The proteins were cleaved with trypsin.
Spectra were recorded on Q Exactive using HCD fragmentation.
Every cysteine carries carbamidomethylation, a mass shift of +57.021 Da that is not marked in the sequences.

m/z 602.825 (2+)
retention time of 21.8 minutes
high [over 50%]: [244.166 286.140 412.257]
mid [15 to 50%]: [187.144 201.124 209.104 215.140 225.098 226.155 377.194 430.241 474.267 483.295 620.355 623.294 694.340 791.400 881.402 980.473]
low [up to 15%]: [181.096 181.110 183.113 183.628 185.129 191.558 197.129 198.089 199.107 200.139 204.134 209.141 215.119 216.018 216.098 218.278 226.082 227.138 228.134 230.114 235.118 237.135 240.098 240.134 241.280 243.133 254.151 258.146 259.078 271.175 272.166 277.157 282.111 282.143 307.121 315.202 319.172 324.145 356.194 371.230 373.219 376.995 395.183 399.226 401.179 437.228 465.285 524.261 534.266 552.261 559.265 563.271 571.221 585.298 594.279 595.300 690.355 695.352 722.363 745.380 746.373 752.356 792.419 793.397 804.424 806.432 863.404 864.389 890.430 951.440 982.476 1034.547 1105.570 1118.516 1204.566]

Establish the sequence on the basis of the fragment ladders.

At charge 2+, a precursor m/z of 602.825 gives a neutral mass of 1203.635 Da.

y series, C-terminal residue first, counted from water plus a proton (19.018):
y2 244.166: +225.148 = a gap (could be K + P, in either order)
y3 315.202: +71.036 = A
y4 412.257: +97.055 = P
y5 483.295: +71.038 = A
y6 620.355: +137.060 = H
y7 806.432: +186.077 = W
y9 1034.547: +228.115 = a gap (could be D + L/I, or E + V, in either order)
y10 1105.570: +71.023 = A
Going from the last y ion to the whole peptide (MH+): 99.07 = V

b series, read from the N-terminus, starting from a proton (1.007):
b? 286.140: +285.133 = a gap (could be E + R, or V + W, in either order)
b? 399.226: +113.086 = L/I
b? 585.298: +186.072 = W
b? 722.363: +137.065 = H
b? 793.397: +71.034 = A

b 286.140 plus y 1034.547 differs from the neutral mass plus two protons by 115.04 = D

From these steps alone: VADLWHAPA[gap 225.148]. L = Leu or Ile.

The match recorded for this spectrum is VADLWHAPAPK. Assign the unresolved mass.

Gap 225.148 -> PK (225.148)
The peptide's calculated mass is 1203.640 Da.

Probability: 99%
Annotated peaks: 244.166 (y2), 412.257 (y4), 286.140 (b3), 483.295 (y5), 620.355 (y6), 226.155 (y2-H2O), 377.194 (internal HAPA), 806.432 (y7), 793.397 (b7), 315.202 (y3), 722.363 (b6), 1034.547 (y9), 585.298 (b5), 1105.570 (y10), 395.183 (internal WHA), 437.228 (internal LWH), 552.261 (internal DLWH), 371.230 (a4), 399.226 (b4), 258.146 (a3), 227.138 (y2-NH3), 240.134 (internal APA)
Probably co-isolated: GITINTSHVEYDTPTR (3+, m/z 601.97): 373.219 (y3), 474.267 (y4), 752.356 (y6), 881.402 (y7), 980.473 (y8), 1204.566 (y10)